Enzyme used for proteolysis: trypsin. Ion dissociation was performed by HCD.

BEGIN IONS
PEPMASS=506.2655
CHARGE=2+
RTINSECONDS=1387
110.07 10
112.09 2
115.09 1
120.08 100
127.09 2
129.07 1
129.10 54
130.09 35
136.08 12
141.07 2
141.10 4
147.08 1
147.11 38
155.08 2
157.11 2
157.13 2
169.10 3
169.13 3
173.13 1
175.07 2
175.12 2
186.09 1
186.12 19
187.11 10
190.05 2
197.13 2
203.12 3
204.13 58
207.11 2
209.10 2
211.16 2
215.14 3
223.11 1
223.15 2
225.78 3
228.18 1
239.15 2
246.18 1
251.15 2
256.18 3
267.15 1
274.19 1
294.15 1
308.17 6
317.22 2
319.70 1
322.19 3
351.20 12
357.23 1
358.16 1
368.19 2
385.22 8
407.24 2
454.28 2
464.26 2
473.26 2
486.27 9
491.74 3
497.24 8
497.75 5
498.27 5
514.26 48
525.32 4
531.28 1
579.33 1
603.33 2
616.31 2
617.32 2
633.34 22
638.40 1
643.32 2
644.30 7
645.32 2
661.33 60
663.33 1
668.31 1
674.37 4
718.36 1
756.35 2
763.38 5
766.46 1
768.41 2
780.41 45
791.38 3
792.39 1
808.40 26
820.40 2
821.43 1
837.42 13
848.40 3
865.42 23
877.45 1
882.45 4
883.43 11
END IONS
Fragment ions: {"147.11": "y1", "204.13": "y2", "351.20": "y3", "498.27": "y4", "756.35": "y6", "256.18": "b2", "385.22": "b3", "514.26": "b4", "661.33": "b5", "808.40": "b6", "865.42": "b7", "129.10": "y1-H2O", "130.09": "y1-NH3", "186.12": "y2-H2O", "187.11": "y2-NH3", "239.15": "b2-NH3", "368.19": "b3-NH3", "497.24": "b4-NH3", "643.32": "b5-H2O", "644.30": "b5-NH3", "791.38": "b6-NH3", "848.40": "b7-NH3", "228.18": "a2", "357.23": "a3", "486.27": "a4", "633.34": "a5", "780.41": "a6", "837.42": "a7", "497.75": "prec-NH3^2", "358.16": "internal VEE", "112.09": "immonium R-NH3", "120.08": "immonium F"}
Top candidate: RVEEFFGK - high, 99%
Modifications: none; Molecular formula: C47H70N12O13; Monoisotopic mass: 1010.5185 Da; Precursor mass error: -2.1 ppm; Bond coverage: 6 of 7; Precursor neutral mass: 1010.516 Da; Order taken from the database: R1-V2